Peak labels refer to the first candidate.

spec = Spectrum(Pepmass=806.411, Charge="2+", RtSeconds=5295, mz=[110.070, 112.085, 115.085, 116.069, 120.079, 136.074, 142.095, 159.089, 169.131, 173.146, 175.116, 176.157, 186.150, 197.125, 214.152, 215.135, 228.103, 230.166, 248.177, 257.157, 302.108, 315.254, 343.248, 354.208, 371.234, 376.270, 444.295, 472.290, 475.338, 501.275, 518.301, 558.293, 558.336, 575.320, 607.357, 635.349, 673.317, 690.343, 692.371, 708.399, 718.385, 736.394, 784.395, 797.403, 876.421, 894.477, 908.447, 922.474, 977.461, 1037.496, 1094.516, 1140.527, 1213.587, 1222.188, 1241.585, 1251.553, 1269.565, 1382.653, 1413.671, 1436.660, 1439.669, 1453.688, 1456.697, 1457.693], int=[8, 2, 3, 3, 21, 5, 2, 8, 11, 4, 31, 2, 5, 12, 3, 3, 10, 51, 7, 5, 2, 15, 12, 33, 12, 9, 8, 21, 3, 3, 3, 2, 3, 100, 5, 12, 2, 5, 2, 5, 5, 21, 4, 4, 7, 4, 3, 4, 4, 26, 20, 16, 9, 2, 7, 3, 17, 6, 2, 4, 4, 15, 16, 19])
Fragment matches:
| m/z | ion |
|---|---|
| 175.116 | y1 +R |
| 371.234 | y3 +PV |
| 518.301 | y4 +F |
| 575.320 | y5 +G |
| 690.343 | y6 +D |
| 876.421 | y7 +W |
| 977.461 | y8 +T |
| 1140.527 | y9 +Y |
| 1269.565 | y10 +E |
| 343.248 | b1 +[TMT6plex]-I |
| 472.290 | b2 +E |
| 635.349 | b3 +Y |
| 736.394 | b4 +T |
| 922.474 | b5 +W |
| 1037.496 | b6 +D |
| 1094.516 | b7 +G |
| 1241.585 | b8 +F |
| 257.157 | y2-NH3 |
| 354.208 | y3-NH3 |
| 501.275 | y4-NH3 |
| 558.293 | y5-NH3 |
| 673.317 | y6-NH3 |
| 1251.553 | y10-H2O |
| 718.385 | b4-H2O |
| 315.254 | a1 |
| 444.295 | a2 |
| 607.357 | a3 |
| 708.399 | a4 |
| 894.477 | a5 |
| 1213.587 | a8 |
| 797.403 | precursor-H2O(2+) |
| 169.131 | int(PV-CO) |
| 197.125 | int(PV) |
| 302.108 | int(WD) |
| 112.085 | imm. R-NH3 |
| 120.079 | imm. F |
| 136.074 | imm. Y |
| 159.089 | imm. W |
| 230.166 | whole tag |
Leading candidate: [TMT6plex]-IEYTWDGFPVR [0.99]
Backbone bonds with an ion: 9 of 10
Species: Mus musculus
Measured neutral mass: 1610.807 Da

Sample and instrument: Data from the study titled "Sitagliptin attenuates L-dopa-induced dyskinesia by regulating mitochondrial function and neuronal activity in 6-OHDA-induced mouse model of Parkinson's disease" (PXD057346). Organism of origin: Mus musculus. Recorded for this sample: run type: fraction series; material: striatum; mixed conditions: vehicle + L-dopa and sitagliptin + L-dopa; fraction: fraction 03. Proteolysis: trypsin. Recorded with HCD fragmentation (instrument: Orbitrap Exploris 240).